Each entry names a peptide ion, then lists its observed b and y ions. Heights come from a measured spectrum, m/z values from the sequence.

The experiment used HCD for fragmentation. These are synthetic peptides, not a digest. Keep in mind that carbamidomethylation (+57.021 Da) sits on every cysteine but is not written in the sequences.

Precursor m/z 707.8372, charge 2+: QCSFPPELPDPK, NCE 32
892.477 (100) y8
244.166 (90) y2
456.245 (26) y4
795.425 (21) y7
1126.578 (19) y10
289.096 (14) b2
147.113 (13) y1
569.329 (9) y5
1039.546 (9) y9
376.129 (9) b3
446.742 (4) y8++

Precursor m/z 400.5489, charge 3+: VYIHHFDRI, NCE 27
412.712 (100) y6++
687.357 (79) y5
550.785 (59) y8++
469.254 (31) y7++
550.298 (31) y4
344.182 (23) y5++
824.416 (21) y6
288.203 (11) y2
263.139 (7) b2
403.230 (5) y3
132.102 (2) y1

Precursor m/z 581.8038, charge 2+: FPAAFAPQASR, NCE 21
508.270 (100) y10++
558.299 (62) y5
776.405 (59) y7
629.337 (45) y6
918.479 (43) y9
387.203 (43) b4
605.308 (33) b6
847.442 (31) y8
534.271 (27) b5
245.128 (27) b2
316.166 (23) b3
459.743 (6) y9++
388.706 (3) y7++
333.188 (2) y3
262.151 (2) y2
175.119 (2) y1
1015.532 (2) y10
279.653 (1) y5++
901.457 (1) b9
988.489 (1) b10
461.247 (1) y4

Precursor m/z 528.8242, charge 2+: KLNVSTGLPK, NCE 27
244.166 (100) y2
813.483 (77) b8
928.546 (49) y9
242.186 (41) b2
602.351 (36) y6
147.113 (23) y1
700.399 (21) b7
701.419 (16) y7
455.298 (8) b4
515.319 (6) y5
464.777 (3) y9++
643.377 (2) b6
414.271 (2) y4

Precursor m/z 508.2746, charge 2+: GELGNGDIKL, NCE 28
716.394 (100) y7
829.478 (58) y8
187.071 (55) b2
260.197 (29) y2
415.243 (24) y8++
659.372 (20) y6
132.102 (17) y1
373.281 (16) y3
545.329 (14) y5
300.155 (11) b3
756.352 (3) b8
357.177 (3) b4
643.268 (2) b7
488.308 (2) y4
330.190 (2) y6++
442.727 (1) b9++
471.220 (1) b5
479.764 (1) y9++

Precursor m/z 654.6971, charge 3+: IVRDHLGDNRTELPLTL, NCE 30
760.402 (100) b13++
865.471 (87) b15++
233.150 (58) y2
703.860 (43) b12++
132.102 (22) y1
915.995 (15) b16++
906.479 (11) b8
808.929 (9) b14++
484.288 (8) b4
443.286 (7) y4
621.347 (5) b5
367.719 (3) b6++
311.177 (2) b5++
588.815 (1) b10++
453.743 (1) b8++
369.261 (1) b3
396.230 (1) b7++
925.000 (1) y16++
639.339 (1) b11++
1228.653 (1) y11
875.466 (1) y15++

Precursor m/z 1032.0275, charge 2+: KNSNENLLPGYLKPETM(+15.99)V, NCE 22
913.474 (100) b8
1150.581 (93) y10
592.265 (44) y5
1471.790 (18) b13
720.360 (14) y6
800.390 (13) b7
967.980 (13) y17++
1263.665 (10) y11
973.488 (9) b17++
1343.695 (7) b12
849.446 (7) b15++
1010.527 (6) b9
366.169 (6) y3
833.444 (5) y7
899.970 (4) b16++
1053.529 (4) y9
573.263 (4) b5

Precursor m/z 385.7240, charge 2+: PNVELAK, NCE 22
673.388 (100) y6
559.345 (62) y5
212.103 (45) b2
147.113 (44) y1
460.277 (25) y4
331.234 (16) y3
311.171 (15) b3
218.150 (13) y2
624.335 (13) b6
440.214 (11) b4
553.298 (7) b5

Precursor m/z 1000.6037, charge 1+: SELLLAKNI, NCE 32
330.166 (100) b3
443.250 (67) b4
374.240 (31) y3
217.082 (25) b2
556.334 (25) b5
445.277 (21) y4
869.509 (17) b8
627.371 (14) b6
558.361 (11) y5
246.145 (11) y2
784.529 (3) y7
671.445 (3) y6
755.466 (2) b7

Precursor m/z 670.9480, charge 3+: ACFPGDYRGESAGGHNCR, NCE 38
682.300 (100) y12++
816.850 (99) y15++
232.075 (52) b2
890.384 (34) y16++
175.119 (25) y1
768.324 (17) y14++
1044.428 (14) y10
858.364 (11) y8
700.294 (10) y6
386.169 (9) y7++
449.193 (8) y3
771.331 (8) y7
739.813 (3) y13++
322.140 (3) y5++
293.629 (3) y4++
335.150 (2) y2

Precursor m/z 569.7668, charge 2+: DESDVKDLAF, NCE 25
166.086 (100) y1
973.447 (57) b9
894.457 (54) y8
245.077 (47) b2
902.410 (29) b8
237.123 (19) y2
807.425 (16) y7
593.329 (14) y5
447.136 (12) b4
692.398 (12) y6
789.326 (11) b7
546.204 (10) b5
332.109 (7) b3
451.709 (4) b8++

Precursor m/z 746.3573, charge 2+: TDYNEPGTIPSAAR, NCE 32
869.484 (100) y9
501.278 (26) y5
623.231 (8) b5
998.527 (8) y10
217.082 (7) b2
1112.569 (7) y11
772.431 (6) y8
494.188 (5) b4
614.362 (4) y6
380.145 (4) b3
435.246 (3) y9++
175.119 (2) y1
715.410 (2) y7
1275.633 (1) y12
246.156 (1) y2
317.193 (1) y3
404.225 (1) y4
991.437 (1) b9

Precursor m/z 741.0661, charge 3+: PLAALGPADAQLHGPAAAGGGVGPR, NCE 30
878.448 (100) y20++
353.218 (71) b4
741.400 (63) y9
282.181 (58) b3
849.937 (50) y19++
211.144 (48) b2
966.512 (39) y12
1006.027 (38) y23++
934.990 (34) y21++
970.508 (23) y22++
466.302 (22) b5
909.490 (20) y11
1103.570 (20) y13
708.379 (16) y16++
552.289 (12) y13++
523.324 (11) b6
599.326 (7) y7
740.899 (7) b16++
670.363 (7) y8
1216.655 (6) y14
1062.569 (6) y24++
765.892 (5) y17++
329.193 (4) y3
608.831 (3) y14++
801.411 (3) y18++
628.343 (3) b13++
656.854 (3) b14++
542.305 (2) y6
672.860 (2) y15++
806.441 (2) b9
1005.536 (2) b11
812.437 (2) y10
1344.713 (2) y15
455.249 (2) y11++
175.119 (1) y1
1118.620 (1) b12
272.172 (1) y2
485.283 (1) y5
483.759 (1) y12++
1415.750 (1) y16
975.513 (1) b23++
691.414 (1) b8
877.478 (1) b10
428.262 (1) y4
776.418 (1) b17++